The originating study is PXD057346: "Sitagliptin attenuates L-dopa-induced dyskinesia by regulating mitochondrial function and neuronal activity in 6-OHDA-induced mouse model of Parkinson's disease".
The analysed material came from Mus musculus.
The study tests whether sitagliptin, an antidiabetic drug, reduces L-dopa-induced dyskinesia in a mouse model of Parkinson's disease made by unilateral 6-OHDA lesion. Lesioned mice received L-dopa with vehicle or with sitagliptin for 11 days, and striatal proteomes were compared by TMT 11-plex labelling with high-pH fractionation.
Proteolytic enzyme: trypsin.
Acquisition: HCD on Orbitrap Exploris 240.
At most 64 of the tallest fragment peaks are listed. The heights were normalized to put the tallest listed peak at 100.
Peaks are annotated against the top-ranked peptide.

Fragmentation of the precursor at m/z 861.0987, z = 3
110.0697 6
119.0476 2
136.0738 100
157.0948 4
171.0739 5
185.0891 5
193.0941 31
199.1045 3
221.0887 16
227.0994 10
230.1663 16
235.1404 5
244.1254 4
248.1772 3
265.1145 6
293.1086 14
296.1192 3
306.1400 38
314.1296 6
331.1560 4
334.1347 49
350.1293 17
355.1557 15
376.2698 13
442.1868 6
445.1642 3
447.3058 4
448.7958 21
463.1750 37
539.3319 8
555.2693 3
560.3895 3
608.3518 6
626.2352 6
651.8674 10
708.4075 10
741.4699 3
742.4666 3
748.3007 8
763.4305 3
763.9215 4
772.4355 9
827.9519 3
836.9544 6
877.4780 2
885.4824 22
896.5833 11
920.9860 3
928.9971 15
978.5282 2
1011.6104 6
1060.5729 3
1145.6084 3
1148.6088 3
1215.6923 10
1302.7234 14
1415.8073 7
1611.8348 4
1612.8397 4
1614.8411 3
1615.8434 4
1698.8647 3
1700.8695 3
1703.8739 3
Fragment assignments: 376.2698 (y1 +K[+229.1629]); 539.3319 (y2 +Y); 896.5833 (y3 +K[+229.1629]); 448.7958 (y3++); 1011.6104 (y4 +D); 1215.6923 (y6 +GF); 608.3518 (y6++); 1302.7234 (y7 +S); 651.8674 (y7++); 1415.8073 (y8 +L); 708.4075 (y8++); 772.4355 (y9++ +Q); 836.9544 (y10++ +E); 885.4824 (y11++ +P); 928.9971 (y12++ +S); 978.5282 (y13++ +V); 171.0739 (b2 +[+42.0106]-AG); 334.1347 (b3 +Y); 463.1750 (b4 +E); 626.2352 (b5 +Y); 763.4305 (y9-H2O++); 763.9215 (y9-NH3++); 827.9519 (y10-H2O++); 445.1642 (b4-H2O); 306.1400 (a3); 157.0948 (internal SP-CO); 185.0891 (internal SP); 193.0941 (internal GY-CO); 199.1045 (internal PE-CO); 221.0887 (internal GY); 227.0994 (internal PE); 265.1145 (internal YE-CO); 293.1086 (internal YE); 296.1192 (internal SPE-H2O); 314.1296 (internal SPE); 350.1293 (internal GYE); 355.1557 (internal PEQ); 442.1868 (internal SPEQ); 555.2693 (internal PEQLS); 136.0738 (imm Y); 230.1663 (intact tag)
Call: [+42.0106]-AGYEYVSPEQLSGFDK[+229.1629]YK[+229.1629] (confidence 0.99)
PTMs: acetylation on the N-terminus, a TMT 6/10/11-plex tag on K16 and a TMT 6/10/11-plex tag on K18
Chemical formula: C114[13C]8H179N23[15N]2O36
Calculated monoisotopic mass: 2580.3154 Da
Explained intensity: 87%
Bond coverage: 15 of 17
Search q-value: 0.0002
From protein: Ethanolaminephosphotransferase 1 (Selenoi, Q80TA1)
Location: 2-19
Taxon: Mus musculus
Measured neutral mass: 2580.274 Da
Order not fixed by the main ion series: A1-G2, G13-F14